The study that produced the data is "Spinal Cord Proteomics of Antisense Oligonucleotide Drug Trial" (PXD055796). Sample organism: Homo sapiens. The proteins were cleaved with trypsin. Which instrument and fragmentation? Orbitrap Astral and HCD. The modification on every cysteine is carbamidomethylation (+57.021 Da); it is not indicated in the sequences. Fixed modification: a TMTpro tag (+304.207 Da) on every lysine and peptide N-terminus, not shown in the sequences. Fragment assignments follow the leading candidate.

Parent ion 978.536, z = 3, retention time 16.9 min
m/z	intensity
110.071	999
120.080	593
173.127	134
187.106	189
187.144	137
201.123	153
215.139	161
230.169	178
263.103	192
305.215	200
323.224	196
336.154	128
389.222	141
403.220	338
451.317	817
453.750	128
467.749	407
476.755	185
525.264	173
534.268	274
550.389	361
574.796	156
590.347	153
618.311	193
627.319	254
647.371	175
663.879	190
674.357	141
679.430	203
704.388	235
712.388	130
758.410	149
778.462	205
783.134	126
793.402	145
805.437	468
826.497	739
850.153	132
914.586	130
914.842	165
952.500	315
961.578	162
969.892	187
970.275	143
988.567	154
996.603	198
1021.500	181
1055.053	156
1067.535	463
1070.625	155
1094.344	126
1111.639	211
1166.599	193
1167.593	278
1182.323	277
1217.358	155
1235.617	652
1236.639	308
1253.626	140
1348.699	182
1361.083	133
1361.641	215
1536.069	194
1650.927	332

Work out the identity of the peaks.
451.317 y1 +K; 550.389 y2 +V; 679.430 y3 +E; 826.497 y4 +F; 996.603 y6 +GI; 1111.639 y7 +D; 590.347 b3 +DLG; 647.371 b4 +G; 704.388 b5 +G; 805.437 b6 +T; 952.500 b7 +F; 1067.535 b8 +D; 1166.599 b9 +V; 1253.626 b10 +S; 1235.617 b10-H2O; 1348.699 b11-H2O; 120.080 Imm-F; 305.215 cleaved tag; 1167.593 b9 isotope

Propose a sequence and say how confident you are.
1) DLGGGTFDVSILTIEDGIFEVK (very strong, 99%)

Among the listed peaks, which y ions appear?
y1, y2, y3, y4, y6 and y7.